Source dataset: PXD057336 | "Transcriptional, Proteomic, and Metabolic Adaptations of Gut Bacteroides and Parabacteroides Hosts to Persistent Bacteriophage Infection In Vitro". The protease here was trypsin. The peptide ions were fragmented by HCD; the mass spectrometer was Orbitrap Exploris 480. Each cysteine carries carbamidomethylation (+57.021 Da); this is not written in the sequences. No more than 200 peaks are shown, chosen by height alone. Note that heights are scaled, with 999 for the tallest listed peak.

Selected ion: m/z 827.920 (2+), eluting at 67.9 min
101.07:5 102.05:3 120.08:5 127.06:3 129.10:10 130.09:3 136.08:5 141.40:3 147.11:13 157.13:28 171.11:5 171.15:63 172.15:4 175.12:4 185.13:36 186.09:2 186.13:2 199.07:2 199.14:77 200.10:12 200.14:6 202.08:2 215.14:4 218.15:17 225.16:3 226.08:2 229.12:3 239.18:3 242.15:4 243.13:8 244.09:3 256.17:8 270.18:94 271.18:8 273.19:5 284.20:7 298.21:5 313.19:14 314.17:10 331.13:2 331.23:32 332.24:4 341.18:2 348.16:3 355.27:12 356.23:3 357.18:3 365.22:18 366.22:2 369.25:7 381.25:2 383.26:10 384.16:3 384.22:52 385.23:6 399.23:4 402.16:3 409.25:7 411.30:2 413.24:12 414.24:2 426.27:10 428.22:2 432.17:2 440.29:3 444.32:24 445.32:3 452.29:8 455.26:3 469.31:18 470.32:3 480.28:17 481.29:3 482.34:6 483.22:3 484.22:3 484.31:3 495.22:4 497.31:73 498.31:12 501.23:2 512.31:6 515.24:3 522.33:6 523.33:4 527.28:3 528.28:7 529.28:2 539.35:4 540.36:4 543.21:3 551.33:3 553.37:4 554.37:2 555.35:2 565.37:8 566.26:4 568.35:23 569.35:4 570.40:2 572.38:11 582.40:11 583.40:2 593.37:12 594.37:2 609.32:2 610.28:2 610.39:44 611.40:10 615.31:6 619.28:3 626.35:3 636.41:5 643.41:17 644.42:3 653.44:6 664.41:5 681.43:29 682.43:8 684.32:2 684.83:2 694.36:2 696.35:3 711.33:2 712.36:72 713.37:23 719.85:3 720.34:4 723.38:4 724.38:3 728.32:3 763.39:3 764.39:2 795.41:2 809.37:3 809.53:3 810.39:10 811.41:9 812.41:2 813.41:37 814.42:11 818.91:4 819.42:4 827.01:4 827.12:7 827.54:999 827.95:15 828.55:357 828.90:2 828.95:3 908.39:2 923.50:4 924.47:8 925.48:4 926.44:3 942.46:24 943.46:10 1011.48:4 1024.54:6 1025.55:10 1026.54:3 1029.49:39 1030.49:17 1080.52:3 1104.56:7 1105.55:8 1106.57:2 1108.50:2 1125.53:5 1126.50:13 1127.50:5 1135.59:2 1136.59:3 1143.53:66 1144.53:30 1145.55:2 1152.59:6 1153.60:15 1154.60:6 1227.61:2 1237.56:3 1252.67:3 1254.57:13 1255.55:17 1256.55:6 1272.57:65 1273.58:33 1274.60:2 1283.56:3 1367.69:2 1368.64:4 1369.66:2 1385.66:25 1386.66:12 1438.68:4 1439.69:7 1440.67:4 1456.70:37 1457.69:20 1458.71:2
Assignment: VVALENSETPSYFAK
How sure: 0.99
Modified residues: none
Molecular formula: C75H115N17O25
Calculated mass: 1653.8250 Da
Bond coverage: 13 of 14
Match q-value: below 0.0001
Precursor neutral mass: 1653.825 Da
Order taken from the database: none
Interpreted peaks: y(1) = 147.11; y(2) = 218.15; y(3) = 365.22; y(4) = 528.28; y(5) = 615.31; y(6) = 712.36; y(7) = 813.41; y(8) = 942.46; y(9) = 1029.49; y(9)(2+) = 515.24; y(10) = 1143.53; y(11) = 1272.57; y(12) = 1385.66; y(13) = 1456.70; b(2) = 199.14; b(3) = 270.18; b(4) = 383.26; b(5) = 512.31; b(6) = 626.35; y(1)-18 = 129.10; y(1)-17 = 130.09; y(6)-18 = 694.36; y(7)-18 = 795.41; y(9)-18 = 1011.48; y(10)-18 = 1125.53; y(10)-17 = 1126.50; y(11)-18 = 1254.57; y(11)-17 = 1255.55; y(12)-17 = 1368.64; y(12)-18(2+) = 684.32; y(12)-17(2+) = 684.83; y(13)-18 = 1438.68; y(13)-18(2+) = 719.85; y(13)-17(2+) = 720.34; b(6)-17 = 609.32; b(7)-17 = 696.35; b(9)-17 = 926.44; a(2) = 171.15; a(5) = 484.31; AL-28 internal = 157.13; VA internal = 171.11; AL internal = 185.13; NS internal = 202.08; LE-28 internal = 215.14; EN-18 internal = 226.08; LE internal = 243.13; EN internal = 244.09; VAL internal = 284.20; ALE internal = 314.17; ENS internal = 331.13; PSY internal = 348.16; VALE internal = 413.24; ALEN internal = 428.22; NSET internal = 432.17; PSYF internal = 495.22; PSYFA internal = 566.26; Imm-E = 102.05; Imm-F = 120.08; Imm-Y = 136.08; a(2) 13C = 172.15; b(2) 13C = 200.14; b(3) 13C = 271.18; y(3) 13C = 366.22; VALE internal 13C = 414.24; y(6) 13C = 713.37; y(7) 13C = 814.42; y(8) 13C = 943.46; y(9) 13C = 1030.49; y(10)-17 13C = 1127.50; y(10) 13C = 1144.53; y(11)-17 13C = 1256.55; y(11) 13C = 1273.58; y(12) 13C = 1386.66; y(13)-18 13C = 1439.69; y(13) 13C = 1457.69; y(13) 13C2 = 1458.71